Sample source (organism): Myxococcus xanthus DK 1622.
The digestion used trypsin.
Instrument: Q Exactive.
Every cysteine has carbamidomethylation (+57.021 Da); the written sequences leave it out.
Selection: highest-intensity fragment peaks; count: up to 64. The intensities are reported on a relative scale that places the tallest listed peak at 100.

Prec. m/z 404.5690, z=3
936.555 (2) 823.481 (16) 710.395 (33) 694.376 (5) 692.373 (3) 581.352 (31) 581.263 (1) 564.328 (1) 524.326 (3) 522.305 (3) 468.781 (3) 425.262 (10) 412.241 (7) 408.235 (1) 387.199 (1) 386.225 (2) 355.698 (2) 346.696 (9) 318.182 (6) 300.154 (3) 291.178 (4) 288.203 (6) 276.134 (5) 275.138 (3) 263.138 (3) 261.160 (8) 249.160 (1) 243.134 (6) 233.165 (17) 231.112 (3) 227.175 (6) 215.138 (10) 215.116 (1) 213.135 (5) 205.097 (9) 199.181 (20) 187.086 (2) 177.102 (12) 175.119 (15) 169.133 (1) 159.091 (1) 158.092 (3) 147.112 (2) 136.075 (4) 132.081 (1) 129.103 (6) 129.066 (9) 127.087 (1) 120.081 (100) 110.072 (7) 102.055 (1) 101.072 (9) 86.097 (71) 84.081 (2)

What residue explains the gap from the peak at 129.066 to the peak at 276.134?
A residue mass of 147.068, that of phenylalanine (F), matches the observed gap of 147.068.

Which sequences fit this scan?
1. AGFLLEGVHLR | 99%

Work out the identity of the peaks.
86.097 (imm(L/I)), 101.072 (a2), 102.055 (imm(E)), 110.072 (imm(H)), 120.081 (imm(F)), 129.066 (b2), 158.092 (y1-NH3), 175.119 (y1), 177.102 (int GF-CO), 199.181 (int LL-CO), 205.097 (int GF), 213.135 (y3++), 215.138 (int LE-CO), 227.175 (int LL), 233.165 (int FL-CO), 243.134 (int LE), 261.160 (int FL), 276.134 (b3), 288.203 (y2), 291.178 (y5++), 300.154 (int LEG), 318.182 (int GFL), 346.696 (y6-H2O++), 355.698 (y6++), 408.235 (y3-NH3), 412.241 (y7++), 425.262 (y3), 468.781 (y8++), 524.326 (y4), 564.328 (y5-NH3), 581.352 (y5), 692.373 (y6-H2O), 710.395 (y6), 823.481 (y7), 936.555 (y8)

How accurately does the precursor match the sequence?
From the calculated m/z, 404.5680, an error of +2.4 ppm follows.

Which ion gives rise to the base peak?
The ion at m/z 120.081 is imm(F), corresponding to the immonium ion of phenylalanine.

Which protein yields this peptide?
TonB dependent receptor (MXAN_5023, Q1D2E5), residues 267 to 277.